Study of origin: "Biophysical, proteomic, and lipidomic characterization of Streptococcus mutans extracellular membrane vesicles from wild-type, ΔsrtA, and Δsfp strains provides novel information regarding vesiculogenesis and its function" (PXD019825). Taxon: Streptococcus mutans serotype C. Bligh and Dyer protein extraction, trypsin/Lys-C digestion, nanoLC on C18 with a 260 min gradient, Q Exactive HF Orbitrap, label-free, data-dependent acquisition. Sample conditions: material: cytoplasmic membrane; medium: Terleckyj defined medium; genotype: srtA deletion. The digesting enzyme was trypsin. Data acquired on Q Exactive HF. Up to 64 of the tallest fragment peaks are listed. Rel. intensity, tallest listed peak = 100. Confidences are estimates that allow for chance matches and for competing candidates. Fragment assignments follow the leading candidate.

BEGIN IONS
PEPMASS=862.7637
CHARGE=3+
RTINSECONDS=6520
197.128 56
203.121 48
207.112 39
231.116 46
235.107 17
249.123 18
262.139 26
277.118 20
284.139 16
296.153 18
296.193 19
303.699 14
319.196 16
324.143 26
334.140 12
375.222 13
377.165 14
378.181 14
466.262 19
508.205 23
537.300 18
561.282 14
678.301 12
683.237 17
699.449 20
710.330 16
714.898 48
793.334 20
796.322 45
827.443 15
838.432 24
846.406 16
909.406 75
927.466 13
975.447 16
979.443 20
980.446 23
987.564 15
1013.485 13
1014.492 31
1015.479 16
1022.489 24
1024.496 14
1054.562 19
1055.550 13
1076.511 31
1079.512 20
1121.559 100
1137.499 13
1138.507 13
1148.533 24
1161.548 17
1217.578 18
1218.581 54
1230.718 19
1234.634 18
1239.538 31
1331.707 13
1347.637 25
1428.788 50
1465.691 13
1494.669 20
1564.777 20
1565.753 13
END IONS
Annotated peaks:
710.33 → y(6)
838.43 → y(7)
1024.50 → y(8)
1121.56 → y(9)
561.28 → y(9)^2
1234.63 → y(10)
1564.78 → y(13)
324.14 → b(2)
683.24 → b(5)
796.32 → b(6)
909.41 → b(7)
1022.49 → b(8)
1079.51 → b(9)
1239.54 → b(10)
1465.69 → b(12)
296.15 → a(2)
Candidate peptides: {"HWDEDILLGC(cam)ILPWKAEAYEK": "99%"}
Modified residues: carbamidomethylation on C10
Elemental formula: C120H176N28O34S
Theoretical neutral mass: 2585.2624 Da
Intensity explained: 31%
Protein: Sua5/YciO/YrdC/YwlC family protein (IGS65_001690, A0AAX1K366)
Protein positions: 86-106
Residues the ladder does not order: H1-W2, D3-D5, A16-K21
Likely co-fragmented peptide: SFDTGDSMYNSLESASVDAVMDDK, charge 3, m/z 862.03; its peaks: b(2) 235.11, y(2) 262.14, y(3) 377.17, b(5) 508.21, y(7) 793.33, y(11) 1137.50